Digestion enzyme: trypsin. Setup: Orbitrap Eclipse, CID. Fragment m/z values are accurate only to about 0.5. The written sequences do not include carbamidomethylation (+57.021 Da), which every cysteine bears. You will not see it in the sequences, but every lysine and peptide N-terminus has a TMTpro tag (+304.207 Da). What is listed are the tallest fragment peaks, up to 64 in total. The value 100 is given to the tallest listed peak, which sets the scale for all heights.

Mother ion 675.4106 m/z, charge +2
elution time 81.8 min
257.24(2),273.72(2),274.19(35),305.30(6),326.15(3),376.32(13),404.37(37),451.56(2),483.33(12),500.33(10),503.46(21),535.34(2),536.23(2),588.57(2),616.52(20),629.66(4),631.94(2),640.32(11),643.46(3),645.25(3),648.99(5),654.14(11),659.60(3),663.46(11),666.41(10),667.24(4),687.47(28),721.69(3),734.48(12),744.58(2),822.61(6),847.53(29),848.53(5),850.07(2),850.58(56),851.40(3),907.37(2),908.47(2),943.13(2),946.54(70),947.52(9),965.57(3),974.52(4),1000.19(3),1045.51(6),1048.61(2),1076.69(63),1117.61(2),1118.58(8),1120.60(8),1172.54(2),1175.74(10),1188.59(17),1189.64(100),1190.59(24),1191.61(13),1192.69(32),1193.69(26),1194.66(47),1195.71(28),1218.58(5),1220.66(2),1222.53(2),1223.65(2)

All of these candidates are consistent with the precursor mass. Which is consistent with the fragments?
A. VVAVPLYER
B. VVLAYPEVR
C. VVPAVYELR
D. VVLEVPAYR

Option B.

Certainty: secure
Fragment annotation: 257.24 is y2-NH3 | 274.19 is y2 | 376.32 is a1 | 404.37 is b1 | 483.33 is y4-NH3 | 500.33 is y4 | 503.46 is b2 | 588.57 is a3 | 616.52 is b3 | 659.60 is a4 | 663.46 is y5 | 666.41 is precursor-H2O++ | 687.47 is b4 | 734.48 is y6 | 822.61 is a5 | 847.53 is y7 | 848.53 is y7 iso1 | 850.58 is b5 | 851.40 is b5 iso1 | 946.54 is y8 | 947.52 is y8 iso1 | 1048.61 is a7 | 1076.69 is b7 | 1175.74 is b8